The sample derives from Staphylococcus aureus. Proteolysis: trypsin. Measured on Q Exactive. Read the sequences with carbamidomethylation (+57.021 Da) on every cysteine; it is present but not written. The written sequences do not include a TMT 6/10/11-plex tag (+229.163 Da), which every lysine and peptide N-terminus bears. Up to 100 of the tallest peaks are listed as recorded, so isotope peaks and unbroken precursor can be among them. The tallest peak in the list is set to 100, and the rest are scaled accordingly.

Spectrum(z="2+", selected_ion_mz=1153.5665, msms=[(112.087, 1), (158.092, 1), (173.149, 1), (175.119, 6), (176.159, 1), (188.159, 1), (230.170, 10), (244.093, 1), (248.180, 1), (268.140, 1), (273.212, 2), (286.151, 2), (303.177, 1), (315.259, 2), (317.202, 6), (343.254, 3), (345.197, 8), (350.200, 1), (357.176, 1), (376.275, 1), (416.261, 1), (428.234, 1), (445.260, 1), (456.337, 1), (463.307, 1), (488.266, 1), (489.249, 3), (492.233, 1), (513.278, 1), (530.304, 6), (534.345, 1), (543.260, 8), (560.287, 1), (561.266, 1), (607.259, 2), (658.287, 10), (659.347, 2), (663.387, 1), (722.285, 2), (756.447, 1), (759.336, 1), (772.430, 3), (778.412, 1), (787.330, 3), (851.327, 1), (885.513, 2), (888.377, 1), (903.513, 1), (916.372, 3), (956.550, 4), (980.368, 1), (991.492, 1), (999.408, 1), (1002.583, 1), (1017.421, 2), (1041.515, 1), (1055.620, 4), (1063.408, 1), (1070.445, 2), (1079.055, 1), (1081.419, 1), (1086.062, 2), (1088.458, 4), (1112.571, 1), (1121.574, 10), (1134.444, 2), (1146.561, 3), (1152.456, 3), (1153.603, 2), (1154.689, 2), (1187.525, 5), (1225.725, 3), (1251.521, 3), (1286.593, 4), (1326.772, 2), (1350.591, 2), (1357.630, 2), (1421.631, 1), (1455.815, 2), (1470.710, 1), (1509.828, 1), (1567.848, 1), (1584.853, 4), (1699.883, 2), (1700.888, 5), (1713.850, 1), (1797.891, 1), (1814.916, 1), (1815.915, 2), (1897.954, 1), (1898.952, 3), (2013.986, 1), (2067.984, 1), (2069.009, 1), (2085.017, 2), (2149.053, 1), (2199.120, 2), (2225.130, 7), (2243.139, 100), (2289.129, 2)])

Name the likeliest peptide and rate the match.
DM(+15.99)DDEETAVVALIENIQR, 99%

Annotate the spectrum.
175.119	y1
303.177	y2
416.261	y3
530.304	y4
659.347	y5
772.430	y6
885.513	y7
956.550	y8
1055.620	y9
1225.725	y11
1326.772	y12
1455.815	y13
1584.853	y14
1699.883	y15
1814.916	y16
345.197	b1
492.233	b2
607.259	b3
722.285	b4
851.327	b5
980.368	b6
1081.419	b7
1251.521	b9
1350.591	b10
1421.631	b11
158.092	y1-NH3
286.151	y2-NH3
513.278	y4-NH3
1797.891	y16-NH3
1897.954	y17-CH4SO
428.234	b2-CH4SO
543.260	b3-CH4SO
658.287	b4-CH4SO
787.330	b5-CH4SO
916.372	b6-CH4SO
1017.421	b7-CH4SO
1063.408	b7-H2O
1088.458	b8-CH4SO
1134.444	b8-H2O
1187.525	b9-CH4SO
1286.593	b10-CH4SO
1357.630	b11-CH4SO
1470.710	b12-CH4SO
317.202	a1
1121.574	precursor-CH4SO++
357.176	internal IEN
112.087	R-NH3 immonium
230.170	whole tag

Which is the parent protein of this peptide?
Chromosome (Plasmid) partitioning protein ParB (noc, A0A0D1FYD1), residues 105 to 122 (other genes whose proteins hold it: 1).

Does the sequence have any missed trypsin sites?
None were missed.